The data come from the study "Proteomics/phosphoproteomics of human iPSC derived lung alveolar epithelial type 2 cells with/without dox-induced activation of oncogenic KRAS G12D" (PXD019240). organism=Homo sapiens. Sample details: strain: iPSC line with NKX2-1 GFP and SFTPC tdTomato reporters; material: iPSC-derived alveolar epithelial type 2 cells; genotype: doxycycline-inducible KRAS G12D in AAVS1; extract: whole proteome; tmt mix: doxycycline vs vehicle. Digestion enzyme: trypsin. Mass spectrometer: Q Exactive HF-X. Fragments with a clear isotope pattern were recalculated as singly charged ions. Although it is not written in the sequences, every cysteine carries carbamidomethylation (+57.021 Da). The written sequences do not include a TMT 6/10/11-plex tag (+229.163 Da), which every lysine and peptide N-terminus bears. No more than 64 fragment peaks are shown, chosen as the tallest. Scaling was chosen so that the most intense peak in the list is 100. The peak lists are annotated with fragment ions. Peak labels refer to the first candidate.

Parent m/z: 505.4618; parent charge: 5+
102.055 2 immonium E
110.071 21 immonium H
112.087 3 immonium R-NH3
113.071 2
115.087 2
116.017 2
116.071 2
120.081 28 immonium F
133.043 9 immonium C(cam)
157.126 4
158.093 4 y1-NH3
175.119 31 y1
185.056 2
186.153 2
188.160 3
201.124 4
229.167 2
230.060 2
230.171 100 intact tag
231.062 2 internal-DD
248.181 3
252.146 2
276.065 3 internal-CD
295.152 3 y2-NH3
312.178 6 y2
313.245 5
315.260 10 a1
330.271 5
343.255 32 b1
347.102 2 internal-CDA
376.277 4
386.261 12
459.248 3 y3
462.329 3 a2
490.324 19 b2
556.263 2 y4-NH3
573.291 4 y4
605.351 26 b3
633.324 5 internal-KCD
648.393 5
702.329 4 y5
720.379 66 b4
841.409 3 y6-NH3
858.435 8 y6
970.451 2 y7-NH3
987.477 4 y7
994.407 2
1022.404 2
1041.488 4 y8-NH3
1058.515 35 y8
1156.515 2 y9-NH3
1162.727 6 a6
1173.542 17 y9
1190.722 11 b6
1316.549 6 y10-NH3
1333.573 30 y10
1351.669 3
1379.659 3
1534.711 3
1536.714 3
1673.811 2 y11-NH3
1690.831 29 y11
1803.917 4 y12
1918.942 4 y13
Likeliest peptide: LFDDLKCDAERENFHR
Estimated probability: 99%
PTMs: only the fixed ones
Molecular formula: C104[13C]8H173N29[15N]2O33S
Cleavages seen: 15 of 15
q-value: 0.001
Protein: Protein unc-45 homolog A (UNC45A, Q9H3U1)
Position in protein: 378-393
Order not shown by the fragments: none